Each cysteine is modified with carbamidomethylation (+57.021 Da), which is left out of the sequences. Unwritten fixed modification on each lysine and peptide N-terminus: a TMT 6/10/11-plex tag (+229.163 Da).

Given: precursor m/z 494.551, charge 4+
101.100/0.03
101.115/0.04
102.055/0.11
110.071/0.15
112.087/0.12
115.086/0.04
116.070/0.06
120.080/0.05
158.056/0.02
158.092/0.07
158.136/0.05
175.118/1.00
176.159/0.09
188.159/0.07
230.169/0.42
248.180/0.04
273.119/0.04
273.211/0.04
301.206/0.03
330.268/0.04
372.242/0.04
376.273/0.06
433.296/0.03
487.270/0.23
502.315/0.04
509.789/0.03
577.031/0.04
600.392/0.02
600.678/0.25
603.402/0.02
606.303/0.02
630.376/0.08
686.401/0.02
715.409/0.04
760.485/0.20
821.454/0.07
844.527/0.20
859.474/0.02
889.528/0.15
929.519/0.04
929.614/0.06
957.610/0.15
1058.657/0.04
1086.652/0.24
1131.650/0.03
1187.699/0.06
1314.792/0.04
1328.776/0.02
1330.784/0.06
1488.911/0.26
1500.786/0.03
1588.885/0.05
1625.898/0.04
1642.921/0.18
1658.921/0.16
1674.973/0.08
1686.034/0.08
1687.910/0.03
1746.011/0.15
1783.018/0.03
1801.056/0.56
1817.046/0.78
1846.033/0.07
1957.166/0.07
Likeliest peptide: AADKLQ(deam)ELKDR
Assignment confidence: near certain, 99%
PTMs: deamidation on Q6 | Chemical formula: C78[13C]12H154N19[15N]3O26 | Cleavages seen: 10 of 10 | Source protein: Laminin subunit gamma-1 (NEMVEDRAFT_v1g119462, A7SIF3) | Location: 1448-1458 | Species: Nematostella vectensis | Neutral mass: 1974.175 Da
Ion assignments: 102.055 -> Imm-E, 112.087 -> Imm-R-NH3, 158.092 -> y1-NH3, 175.118 -> y1, 230.169 -> whole tag, 273.119 -> y2-NH3, 273.211 -> a1, 301.206 -> b1, 372.242 -> b2, 487.270 -> b3, 509.789 -> y6 2+, 600.392 -> internal KLQ(deam), 630.376 -> y3-NH3, 760.485 -> y4, 844.527 -> b4, 889.528 -> y5, 929.614 -> a5, 957.610 -> b5, 1058.657 -> a6, 1086.652 -> b6, 1131.650 -> y7, 1328.776 -> b8, 1488.911 -> y8, 1674.973 -> y10, 1686.034 -> b9, 1801.056 -> b10

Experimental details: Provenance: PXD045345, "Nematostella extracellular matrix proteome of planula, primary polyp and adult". Source organism: Nematostella vectensis. Sample conditions: material: decellularized mesoglea (extracellular matrix). The enzyme used for digestion was trypsin. The measurements were made on Q Exactive.